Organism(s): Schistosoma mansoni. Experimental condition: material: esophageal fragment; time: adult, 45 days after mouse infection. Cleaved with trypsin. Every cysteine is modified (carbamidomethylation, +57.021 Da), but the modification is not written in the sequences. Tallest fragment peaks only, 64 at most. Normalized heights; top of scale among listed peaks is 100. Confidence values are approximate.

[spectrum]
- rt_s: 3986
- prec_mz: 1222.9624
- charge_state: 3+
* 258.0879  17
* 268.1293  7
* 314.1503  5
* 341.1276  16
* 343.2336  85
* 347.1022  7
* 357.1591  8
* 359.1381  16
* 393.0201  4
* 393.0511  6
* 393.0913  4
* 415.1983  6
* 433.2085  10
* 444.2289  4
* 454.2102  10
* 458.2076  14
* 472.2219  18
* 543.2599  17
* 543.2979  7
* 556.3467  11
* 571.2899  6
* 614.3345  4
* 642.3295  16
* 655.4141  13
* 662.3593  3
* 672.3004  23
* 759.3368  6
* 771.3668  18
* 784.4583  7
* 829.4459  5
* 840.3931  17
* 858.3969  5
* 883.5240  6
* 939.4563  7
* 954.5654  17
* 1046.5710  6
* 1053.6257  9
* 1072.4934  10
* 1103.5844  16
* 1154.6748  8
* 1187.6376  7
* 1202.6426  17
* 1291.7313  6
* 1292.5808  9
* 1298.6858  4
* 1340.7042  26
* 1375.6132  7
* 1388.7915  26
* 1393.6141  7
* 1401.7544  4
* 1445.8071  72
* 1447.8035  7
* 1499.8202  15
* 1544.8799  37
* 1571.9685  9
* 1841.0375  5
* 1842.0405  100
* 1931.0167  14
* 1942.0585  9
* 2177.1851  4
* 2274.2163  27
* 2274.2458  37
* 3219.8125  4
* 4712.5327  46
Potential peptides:
  VPCTLAESVDGYTPSFTPTVVGPHTVAVEVGGVPVK 99%
Molecular formula: C165H260N40O52S; Theoretical neutral mass: 3665.8651 Da; Mass error: +0.1 ppm; Intensity explained: 71%; Observed mass: 3665.865 Da
Assigned peaks:
* 1842.0405 = y19
* 343.2336 = y3
* 1445.8071 = y15
* 2274.2458 = y23
* 1544.8799 = y16
* 1388.7915 = y14
* 672.3004 = internal-PCTLAE
* 472.2219 = internal-PCTL
* 771.3668 = b7
* 954.5654 = y10
* 840.3931 = b8-H2O
* 543.2599 = internal-PCTLA
* 258.0879 = internal-PC
* 341.1276 = internal-PCT-H2O
* 359.1381 = internal-PCT
* 642.3295 = b6
* 458.2076 = b4
* 655.4141 = y7
* 556.3467 = y6
* 1072.4934 = b10
* 433.2085 = internal-TPSF
* 1053.6257 = y11
* 1292.5808 = b12
* 357.1591 = b3
* 1154.6748 = y12
* 1375.6132 = b13-H2O
* 784.4583 = y8
* 543.2979 = a5
* 939.4563 = b9-H2O
* 1393.6141 = b13
* 571.2899 = b5
* 883.5240 = y9
* 1291.7313 = y13
* 858.3969 = b8
* 614.3345 = a6
* 2177.1851 = y22